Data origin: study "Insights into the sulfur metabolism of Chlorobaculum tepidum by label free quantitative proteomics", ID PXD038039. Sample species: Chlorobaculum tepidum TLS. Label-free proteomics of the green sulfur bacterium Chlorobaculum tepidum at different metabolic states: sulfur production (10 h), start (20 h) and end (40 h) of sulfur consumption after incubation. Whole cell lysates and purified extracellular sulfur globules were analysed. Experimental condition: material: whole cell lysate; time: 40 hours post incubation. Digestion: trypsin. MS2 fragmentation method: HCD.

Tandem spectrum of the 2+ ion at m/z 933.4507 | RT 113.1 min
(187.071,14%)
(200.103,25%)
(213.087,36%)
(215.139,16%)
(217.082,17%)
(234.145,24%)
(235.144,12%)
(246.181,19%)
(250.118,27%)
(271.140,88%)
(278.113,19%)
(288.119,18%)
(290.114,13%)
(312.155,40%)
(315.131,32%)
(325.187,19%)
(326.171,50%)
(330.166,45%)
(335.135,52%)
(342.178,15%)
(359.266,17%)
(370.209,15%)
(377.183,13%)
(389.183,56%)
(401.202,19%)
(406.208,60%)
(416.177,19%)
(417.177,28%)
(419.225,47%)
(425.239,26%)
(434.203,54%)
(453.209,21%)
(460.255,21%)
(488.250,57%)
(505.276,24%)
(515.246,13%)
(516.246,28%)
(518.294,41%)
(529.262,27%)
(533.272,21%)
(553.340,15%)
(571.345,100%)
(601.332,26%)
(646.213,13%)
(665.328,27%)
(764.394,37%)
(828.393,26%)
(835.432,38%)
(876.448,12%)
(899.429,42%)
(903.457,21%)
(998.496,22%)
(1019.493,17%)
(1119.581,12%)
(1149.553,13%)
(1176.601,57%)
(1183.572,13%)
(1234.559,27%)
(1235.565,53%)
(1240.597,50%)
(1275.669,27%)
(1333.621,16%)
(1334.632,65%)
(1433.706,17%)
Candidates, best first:
* VGNYVVSEDGSGMPDIVK: 90%
Modified residues: none | Precursor mass error: -0.4 ppm | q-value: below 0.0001 | Protein's organism: Chlorobaculum tepidum | Observed mass: 1864.887 Da | Order taken from the database: V1-N3, S7-D9, G10-M13, P14-D15, V17-K18
Peaks accounted for:
(187.071,14%) <?>
(200.103,25%) <?>
(213.087,36%) <?>
(215.139,16%) <?>
(217.082,17%) <?>
(234.145,24%) <?>
(235.144,12%) <?>
(246.181,19%) <y2>
(250.118,27%) <?>
(271.140,88%) <b3>
(278.113,19%) <?>
(288.119,18%) <?>
(290.114,13%) <?>
(312.155,40%) <?>
(315.131,32%) <?>
(325.187,19%) <?>
(326.171,50%) <internal-PDI>
(330.166,45%) <?>
(335.135,52%) <internal-GNY>
(342.178,15%) <?>
(359.266,17%) <y3>
(370.209,15%) <?>
(377.183,13%) <internal-NYV>
(389.183,56%) <?>
(401.202,19%) <?>
(406.208,60%) <a4>
(416.177,19%) <?>
(417.177,28%) <b4-17>
(419.225,47%) <?>
(425.239,26%) <internal-PDIV>
(434.203,54%) <b4>
(453.209,21%) <?>
(460.255,21%) <?>
(488.250,57%) <?>
(505.276,24%) <a5>
(515.246,13%) <?>
(516.246,28%) <b5-17>
(518.294,41%) <?>
(529.262,27%) <?>
(533.272,21%) <b5>
(553.340,15%) <y5-18>
(571.345,100%) <y5>
(601.332,26%) <?>
(646.213,13%) <?>
(665.328,27%) <?>
(764.394,37%) <?>
(828.393,26%) <?>
(835.432,38%) <?>
(876.448,12%) <?>
(899.429,42%) <?>
(903.457,21%) <y9>
(998.496,22%) <?>
(1019.493,17%) <?>
(1119.581,12%) <?>
(1149.553,13%) <?>
(1176.601,57%) <?>
(1183.572,13%) <?>
(1234.559,27%) <y12>
(1235.565,53%) <?>
(1240.597,50%) <?>
(1275.669,27%) <?>
(1333.621,16%) <y13>
(1334.632,65%) <?>
(1433.706,17%) <?>